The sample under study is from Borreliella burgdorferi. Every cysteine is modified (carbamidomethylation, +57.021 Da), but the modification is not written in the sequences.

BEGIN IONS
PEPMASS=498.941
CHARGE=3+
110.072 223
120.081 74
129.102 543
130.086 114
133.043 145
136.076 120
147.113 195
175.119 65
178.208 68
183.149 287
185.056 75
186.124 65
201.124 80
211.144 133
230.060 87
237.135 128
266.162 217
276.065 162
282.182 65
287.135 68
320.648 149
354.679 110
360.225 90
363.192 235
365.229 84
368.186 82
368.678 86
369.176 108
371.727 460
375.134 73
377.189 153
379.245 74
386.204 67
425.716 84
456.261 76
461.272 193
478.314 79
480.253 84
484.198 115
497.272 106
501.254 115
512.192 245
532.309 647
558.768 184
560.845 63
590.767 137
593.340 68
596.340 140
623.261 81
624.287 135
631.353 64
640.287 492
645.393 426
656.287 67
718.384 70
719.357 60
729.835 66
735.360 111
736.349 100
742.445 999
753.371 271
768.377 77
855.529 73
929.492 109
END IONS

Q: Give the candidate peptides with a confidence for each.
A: {"CDVHKIPLATNVK": 0.99}

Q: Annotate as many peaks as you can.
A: 147.113 y1; 360.225 y3; 461.272 y4; 532.309 y5; 645.393 y6; 742.445 y7; 371.727 y7 2+; 855.529 y8; 560.845 y10 2+; 276.065 b2; 375.134 b3; 512.192 b4; 640.287 b5; 320.648 b5 2+; 753.371 b6; 377.189 b6 2+; 425.716 b7 2+; 129.102 y1-H2O; 130.086 y1-NH3; 623.261 b5-NH3; 735.360 b6-H2O; 736.349 b6-NH3; 368.186 b6-H2O 2+; 368.678 b6-NH3 2+; 133.043 a1; 484.198 a4; 183.149 internal-IP-CO; 211.144 internal-IP; 237.135 internal-VH; 266.162 internal-HK; 282.182 internal-PLA; 287.135 internal-ATN; 365.229 internal-VHK; 379.245 internal-HKI; 386.204 internal-ATNV; 478.314 internal-VHKI; 480.253 internal-DVHK; 497.272 internal-PLATN; 596.340 internal-PLATNV; 110.072 H immonium

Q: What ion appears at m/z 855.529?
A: m/z 855.529 is y8: the last 8 residues (IPLATNVK), charge 1+.

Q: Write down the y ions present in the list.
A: y1, y3, y4, y5, y6, y7, y8 and y10.

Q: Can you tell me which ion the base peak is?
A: m/z 742.445 = y7; the last 7 residues (PLATNVK), charge 1+.

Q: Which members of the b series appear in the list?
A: b2, b3, b4, b5, b6 and b7.